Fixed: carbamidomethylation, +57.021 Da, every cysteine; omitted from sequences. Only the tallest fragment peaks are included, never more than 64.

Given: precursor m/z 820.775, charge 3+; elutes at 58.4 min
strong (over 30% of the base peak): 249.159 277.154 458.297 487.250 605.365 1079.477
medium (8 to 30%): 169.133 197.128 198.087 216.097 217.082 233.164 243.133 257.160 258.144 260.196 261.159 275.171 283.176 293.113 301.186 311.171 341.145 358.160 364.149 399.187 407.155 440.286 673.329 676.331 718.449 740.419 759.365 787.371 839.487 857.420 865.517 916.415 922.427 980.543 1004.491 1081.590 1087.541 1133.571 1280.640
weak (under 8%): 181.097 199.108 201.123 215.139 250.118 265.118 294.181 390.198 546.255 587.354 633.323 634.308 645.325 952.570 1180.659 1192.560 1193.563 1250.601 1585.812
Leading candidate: IYIEDLKEEFVTDFIFPTLK
Match confidence: highly likely
PTMs: none | Calculated mass: 2459.2876 Da | Intensity explained: 57% | From protein: Argininosuccinate synthase (argG, A3DBU1) | Protein positions: 60-79 | Organism: Acetivibrio thermocellus | Measured neutral mass: 2459.303 Da
Labelled peaks:
249.159  a2
458.297  y4
277.154  b2
605.365  y5
1081.590  y9
865.517  y7
358.160  int(IED)
258.144  int(KE)
980.543  y8
718.449  y6
260.196  y2
1133.571  b9
440.286  y4-H2O
364.149  int(TDF)
197.128  int(TL-H2O)
1280.640  b10
233.164  int(FI-CO)
217.082  int(TD)
261.159  int(FI)
243.133  int(IE)
181.097  int(PT-H2O)
201.123  int(VT)
587.354  y5-H2O
634.308  b5
1585.812  y13
199.108  int(PT)
215.139  int(TL)
294.181  y5-H2O²⁺
1180.659  y10

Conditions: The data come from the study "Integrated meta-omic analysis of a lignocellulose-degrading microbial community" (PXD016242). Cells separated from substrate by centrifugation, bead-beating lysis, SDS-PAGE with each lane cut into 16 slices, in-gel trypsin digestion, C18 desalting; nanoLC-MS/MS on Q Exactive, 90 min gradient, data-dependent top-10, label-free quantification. Sample conditions: organism: SEM1b microbial consortium (Ruminiclostridium thermocellum, Coprothermobacter proteolyticus, Methanothermobacter thermautotrophicus and others); material: cells from culture; medium: spruce cellulose medium; time: 18 h. Proteins were subjected to digestion with trypsin. The fragmentation method was HCD, and the measurements were made on Q Exactive.